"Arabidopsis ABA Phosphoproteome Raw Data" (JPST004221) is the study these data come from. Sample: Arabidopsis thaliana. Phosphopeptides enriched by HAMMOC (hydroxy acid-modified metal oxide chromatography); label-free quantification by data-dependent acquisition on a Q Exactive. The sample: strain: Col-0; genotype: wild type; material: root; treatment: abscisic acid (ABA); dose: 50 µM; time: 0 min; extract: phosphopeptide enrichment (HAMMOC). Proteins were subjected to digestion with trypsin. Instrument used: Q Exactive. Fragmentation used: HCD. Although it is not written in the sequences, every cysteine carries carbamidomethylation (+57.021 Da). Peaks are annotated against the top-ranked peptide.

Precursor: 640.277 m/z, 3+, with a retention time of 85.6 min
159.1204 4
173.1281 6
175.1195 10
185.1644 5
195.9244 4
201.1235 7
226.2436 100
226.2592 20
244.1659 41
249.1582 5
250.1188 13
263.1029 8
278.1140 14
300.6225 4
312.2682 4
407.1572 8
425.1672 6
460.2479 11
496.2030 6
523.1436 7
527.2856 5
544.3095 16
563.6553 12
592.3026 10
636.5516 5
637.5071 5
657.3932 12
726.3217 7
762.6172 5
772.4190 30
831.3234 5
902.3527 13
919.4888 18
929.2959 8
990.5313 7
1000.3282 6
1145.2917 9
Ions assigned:
244.1659 → y2
772.4190 → y7
919.4888 → y8
544.3095 → y5
278.1140 → b2
902.3527 → b8-H3PO4
250.1188 → a2
657.3932 → y6
460.2479 → y8(2+)
263.1029 → int FD
407.1572 → b3
929.2959 → b7
990.5313 → y9
523.1436 → int EPS[Phospho]E
1000.3282 → b8
831.3234 → b7-H3PO4
527.2856 → y5-NH3
Top candidate: NYEPS[Phospho]EEAFDINSVPK, confident, 99%
PTMs: phosphorylation on S5; Calculated mass: 1917.8034 Da; Share of listed intensity explained: 49%; Bonds covered: 8 of 15; Organism: Arabidopsis thaliana; Order not shown by the fragments: N1-Y2, P4-E7, N12-V14, P15-K16